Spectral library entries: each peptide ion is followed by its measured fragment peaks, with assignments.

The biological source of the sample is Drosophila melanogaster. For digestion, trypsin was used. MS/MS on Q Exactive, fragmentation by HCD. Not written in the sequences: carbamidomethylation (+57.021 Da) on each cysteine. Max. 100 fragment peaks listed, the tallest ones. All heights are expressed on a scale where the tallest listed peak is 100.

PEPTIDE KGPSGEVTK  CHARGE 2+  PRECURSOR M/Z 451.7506
101.11,9 [a1]
110.07,4
110.91,3
112.09,3
115.09,3
116.07,3
127.09,10
129.10,100 [y1-H2O]
129.11,5
130.09,35 [y1-NH3]
136.08,4
140.64,2
141.10,6
144.86,3
147.11,31 [y1]
152.68,2
154.34,2
155.08,6
157.10,3
158.09,6
167.08,2
168.11,5 [b2-H2O]
169.10,6 [b2-NH3]
173.13,2
175.12,23
181.13,3
185.09,7
186.12,6 [b2]
187.07,4
201.12,4
213.12,2
224.10,3 [internal GPS-H2O]
228.65,3
229.12,3
230.15,11 [y2-H2O]
234.12,3
242.11,9 [internal GPS]
248.16,25 [y2]
251.10,13
258.15,3 [y5-H2O++]
274.10,8 [internal SGE]
286.14,4 [internal GEV]
303.75,4
308.12,2
321.16,4
325.15,4
338.18,55
343.16,7
347.23,12 [y3]
355.15,3
359.19,3 [y7++]
371.16,24 [internal PSGE]
373.17,3 [internal SGEV]
400.18,5
410.17,7
428.18,12
436.18,3
442.23,4
470.22,7 [internal PSGEV]
476.27,4 [y4]
482.22,4
499.25,7
509.24,3
527.25,8
528.26,3
533.29,6 [y5]
538.26,4 [b6-H2O]
539.25,6 [b6-NH3]
556.27,15 [b6]
571.27,4 [internal PSGEVT]
586.26,3
602.31,3 [y6-H2O]
610.30,3
620.33,21 [y6]
627.35,7 [a7]
628.30,3
655.34,10 [b7]
711.38,2
717.38,13 [y7]
756.39,4 [b8]
757.39,4
774.40,32 [y8]
How sure: almost certain

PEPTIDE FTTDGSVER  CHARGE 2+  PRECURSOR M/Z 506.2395
101.07,9
102.06,5 [imm(E)]
103.05,7
110.07,4
112.09,4 [imm(R-NH3)]
116.07,17
120.08,100 [imm(F)]
127.09,3
129.07,3
129.10,29
130.09,12
133.04,2
136.08,9
139.09,2
141.07,2
143.08,7
147.11,21
155.08,5
157.10,3
158.09,7 [y1-NH3]
159.09,4
161.09,7
169.10,3
171.08,10
171.11,5
173.13,2
175.10,3
175.12,29 [y1]
176.11,45
181.10,2
185.09,4
186.09,9
186.12,2
189.09,5
197.13,3
199.07,7
201.12,5
212.10,2
213.09,3
214.12,6
217.08,6
219.12,2
221.11,4
221.13,20 [a2]
226.12,4
226.99,3
229.12,3
231.12,8 [b2-H2O]
237.09,4
240.14,3
244.17,5
245.08,2
249.10,2
249.12,5 [b2]
255.15,4
256.09,2 [internal TDG-H2O]
258.15,3
260.20,4
269.12,5
272.18,4
274.10,2 [internal TDG]
286.10,2
286.15,3 [y2-H2O]
287.14,6 [y2-NH3]
294.18,16
298.10,3
299.17,4
303.77,2
304.16,4 [y2]
328.11,4
341.14,3
343.12,3
343.21,4
359.20,3
386.21,2 [y3-NH3]
391.20,4
403.23,5 [y3]
404.26,3
412.72,3
414.70,4
435.20,3
442.31,2
480.24,2
487.26,4
488.29,3
489.31,3
490.26,6 [y4]
547.28,46 [y5]
548.37,2
601.30,9
645.29,3 [y6-NH3]
662.31,17 [y6]
710.33,3
714.39,8
719.33,4
763.36,21 [y7]
828.38,2
864.40,8 [y8]
882.45,3
899.47,13
How sure: almost certain

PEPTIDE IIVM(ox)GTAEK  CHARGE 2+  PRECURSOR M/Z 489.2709
102.06,17 [imm(E)]
120.08,40
129.10,69 [y1-H2O]
129.11,12
130.09,41 [y1-NH3]
134.86,11
136.08,66
143.12,55
145.10,15
147.11,51 [y1]
155.08,19
155.12,14
158.09,17
166.09,23
171.11,52
173.09,31
173.13,40
175.12,41
199.18,100 [a2]
201.12,12
226.15,15
227.18,30 [b2]
227.56,26
242.11,17
258.15,15 [y2-H2O]
270.16,46
276.16,15 [y2]
293.24,13
303.75,26
303.79,14
382.53,14
398.31,14
400.99,14
505.26,40 [y5]
588.30,34 [y6-CH4SO]
652.31,13
687.37,54 [y7-CH4SO]
751.36,17 [y7]
How sure: almost certain

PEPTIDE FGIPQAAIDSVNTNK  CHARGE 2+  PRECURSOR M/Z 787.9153
100.89,4
110.07,6
115.09,15
119.81,5
120.08,7 [imm(F)]
129.10,19 [y1-H2O]
136.08,12
136.40,5
147.11,6 [y1]
171.11,7
173.13,5
185.17,16
198.12,10
200.14,8
213.16,7
226.12,39
261.16,8 [y2]
262.72,5
279.13,100
279.57,5
297.16,20
303.78,16
333.12,6
362.20,10 [y3]
368.19,15
372.19,5
416.18,5
452.64,5
464.40,6
476.25,14 [y4]
596.30,7
662.34,11 [y6]
777.37,16 [y7]
961.49,7 [y9]
1032.54,8 [y10]
How sure: almost certain